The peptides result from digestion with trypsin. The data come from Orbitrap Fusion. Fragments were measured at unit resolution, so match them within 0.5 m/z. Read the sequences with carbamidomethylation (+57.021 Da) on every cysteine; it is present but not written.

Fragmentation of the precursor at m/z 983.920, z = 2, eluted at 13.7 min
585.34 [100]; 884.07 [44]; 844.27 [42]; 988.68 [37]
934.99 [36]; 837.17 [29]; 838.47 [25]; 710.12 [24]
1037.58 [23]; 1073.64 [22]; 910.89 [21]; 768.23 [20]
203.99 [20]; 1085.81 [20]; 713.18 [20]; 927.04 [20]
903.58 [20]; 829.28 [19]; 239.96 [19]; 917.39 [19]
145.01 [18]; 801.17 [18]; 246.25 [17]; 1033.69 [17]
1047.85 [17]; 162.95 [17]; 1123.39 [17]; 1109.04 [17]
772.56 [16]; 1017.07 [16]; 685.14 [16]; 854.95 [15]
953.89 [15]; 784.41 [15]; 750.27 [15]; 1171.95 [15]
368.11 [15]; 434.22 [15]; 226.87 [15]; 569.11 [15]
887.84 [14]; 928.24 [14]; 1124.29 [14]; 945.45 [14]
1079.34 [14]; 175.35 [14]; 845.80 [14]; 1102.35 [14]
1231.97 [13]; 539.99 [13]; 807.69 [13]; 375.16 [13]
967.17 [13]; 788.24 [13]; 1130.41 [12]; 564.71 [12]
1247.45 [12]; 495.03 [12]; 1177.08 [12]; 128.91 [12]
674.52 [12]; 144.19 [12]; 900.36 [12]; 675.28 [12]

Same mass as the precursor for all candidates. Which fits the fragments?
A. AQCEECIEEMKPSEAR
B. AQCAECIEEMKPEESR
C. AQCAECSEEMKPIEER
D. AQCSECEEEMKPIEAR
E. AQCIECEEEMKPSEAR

The answer is D, AQCSECEEEMKPIEAR. Matched b and y ions per candidate: 5 for A, 3 for B, 5 for C, 10 for D and 4 for E.

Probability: 99%
Fragment assignments: 246.25 y2; 375.16 y3; 585.34 y5; 713.18 y6; 837.17 a7; 844.27 y7; 884.07 y14^2; 1102.35 y9; 1123.39 b9; 1124.29 b9 iso1